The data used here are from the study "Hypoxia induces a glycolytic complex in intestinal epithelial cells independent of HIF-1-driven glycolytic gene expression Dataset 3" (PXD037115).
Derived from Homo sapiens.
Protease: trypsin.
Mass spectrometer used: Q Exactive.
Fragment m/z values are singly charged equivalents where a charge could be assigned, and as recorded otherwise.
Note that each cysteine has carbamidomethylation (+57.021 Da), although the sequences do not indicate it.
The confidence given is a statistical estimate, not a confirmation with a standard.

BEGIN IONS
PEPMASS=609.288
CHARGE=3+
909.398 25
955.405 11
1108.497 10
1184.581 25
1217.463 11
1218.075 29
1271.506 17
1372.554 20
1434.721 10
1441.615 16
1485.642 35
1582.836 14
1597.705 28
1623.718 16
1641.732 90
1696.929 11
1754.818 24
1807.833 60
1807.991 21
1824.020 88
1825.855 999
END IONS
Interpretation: AIGVLTSGGDAQGMNAAVR and a calcium ion in place of two protons (+37.947 Da), position not fixed by the fragments
Confidence: 40%
Lower-ranked matches: none in contention
Annotated peaks: 909.398 -> b10, 1108.497 -> b12, 1271.506 -> y13, 1372.554 -> y14, 1485.642 -> y15, 1623.718 -> y17-H2O, 1641.732 -> y17, 1754.818 -> y18, 1825.855 -> prec